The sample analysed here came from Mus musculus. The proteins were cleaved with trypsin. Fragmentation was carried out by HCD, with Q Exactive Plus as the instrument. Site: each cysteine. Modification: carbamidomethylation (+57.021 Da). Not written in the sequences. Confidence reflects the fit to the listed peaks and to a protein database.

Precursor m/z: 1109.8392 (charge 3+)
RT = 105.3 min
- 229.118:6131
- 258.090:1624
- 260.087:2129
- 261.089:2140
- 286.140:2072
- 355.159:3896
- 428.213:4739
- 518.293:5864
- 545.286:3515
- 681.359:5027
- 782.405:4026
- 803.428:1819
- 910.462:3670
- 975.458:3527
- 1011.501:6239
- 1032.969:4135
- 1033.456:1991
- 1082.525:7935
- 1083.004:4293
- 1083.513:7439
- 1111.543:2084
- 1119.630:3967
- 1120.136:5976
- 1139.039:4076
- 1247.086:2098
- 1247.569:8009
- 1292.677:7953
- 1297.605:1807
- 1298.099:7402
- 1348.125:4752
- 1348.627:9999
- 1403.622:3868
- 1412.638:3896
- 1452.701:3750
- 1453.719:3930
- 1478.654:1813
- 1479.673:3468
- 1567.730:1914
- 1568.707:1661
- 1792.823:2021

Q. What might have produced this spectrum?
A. LDGSMETTSEIVDSASHDCPLATQTYGTAAAK, probability 0.99

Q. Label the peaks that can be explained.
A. b(2)+ (229.118) | int CP (258.090) | int DGS (260.087) | int ME (261.089) | b(3)+ (286.140) | b(4)-H2O+ (355.159) | y(6)+ (518.293) | y(7)+ (681.359) | y(8)+ (782.405) | y(9)+ (910.462) | y(19)++ (975.458) | y(10)+ (1011.501) | y(20)++ (1032.969) | y(22)++ (1139.039) | y(24)++ (1247.086) | y(13)+ (1292.677) | y(25)++ (1297.605) | y(26)++ (1348.125) | y(26)++ isotope (1348.627) | y(27)-H2O++ (1403.622) | y(27)++ (1412.638) | y(14)+ (1452.701) | y(15)+ (1567.730)

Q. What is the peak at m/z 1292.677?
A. m/z 1292.677 is due to y(13)+, that is, the last 13 residues (PLATQTYGTAAAK), charge 1+.

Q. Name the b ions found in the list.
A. b2 and b3.